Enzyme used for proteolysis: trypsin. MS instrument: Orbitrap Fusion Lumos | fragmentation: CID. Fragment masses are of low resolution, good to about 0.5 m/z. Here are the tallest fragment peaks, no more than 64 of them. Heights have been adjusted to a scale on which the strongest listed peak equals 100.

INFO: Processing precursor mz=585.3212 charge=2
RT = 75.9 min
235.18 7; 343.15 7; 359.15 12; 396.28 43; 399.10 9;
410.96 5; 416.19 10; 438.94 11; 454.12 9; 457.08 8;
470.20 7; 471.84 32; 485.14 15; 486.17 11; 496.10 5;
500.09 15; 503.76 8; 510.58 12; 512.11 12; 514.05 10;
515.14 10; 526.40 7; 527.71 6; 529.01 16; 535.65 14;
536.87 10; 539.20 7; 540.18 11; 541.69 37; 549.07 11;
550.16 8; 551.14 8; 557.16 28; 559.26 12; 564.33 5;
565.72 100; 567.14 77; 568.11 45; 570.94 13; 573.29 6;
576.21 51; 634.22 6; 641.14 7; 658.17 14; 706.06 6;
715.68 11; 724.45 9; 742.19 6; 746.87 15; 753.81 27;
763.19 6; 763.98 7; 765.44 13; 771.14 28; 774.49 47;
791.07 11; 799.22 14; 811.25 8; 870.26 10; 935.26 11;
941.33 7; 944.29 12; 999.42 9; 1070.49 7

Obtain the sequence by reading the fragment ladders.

Neutral mass 1168.628 Da (precursor m/z 585.3212, 2+).

y series read C-terminus first; origin at water plus a proton (19.018):
y 359.15: +340.13 = a gap, left open
y 471.84: +112.69 = L/I
y 529.01: +57.17 = G
y 658.17: +129.16 = E
y 771.14: +112.97 = L/I
y 999.42: +228.28 = C(+125.05)
y 1070.49: +71.07 = A
Delta mass, final y ion to intact peptide (MH+): 99.15 = V

b series (read from the N-terminus; start 1.007, a proton):
b 399.10: +398.09 = a gap, left open
b 512.11: +113.01 = L/I
b 811.25: +299.14 = a gap that could be A + C(+125.05), or L/I + W
Mass difference, last b ion to MH+ minus H2O: 340.37 = a gap, left open

Reading, N- to C-terminus: VAC[Nethylmaleimide]LEGL<gap 340.13> (unresolved stretches are given as masses). L stands for leucine or isoleucine, which have the same mass.

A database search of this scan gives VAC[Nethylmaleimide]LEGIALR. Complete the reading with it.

The gap of 340.13 is ALR, calculated 340.222.
Peptide mass: 1168.627 Da (calculated).

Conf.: 99%
Marked peaks: 576.21: p-H2O++, 471.84: y4, 771.14: y7, 529.01: y5, 500.09: y8++, 658.17: y6, 535.65: y9++, 512.11: b4, 359.15: y3, 454.12: y4-H2O, 999.42: y8, 399.10: b3, 811.25: b7, 1070.49: y9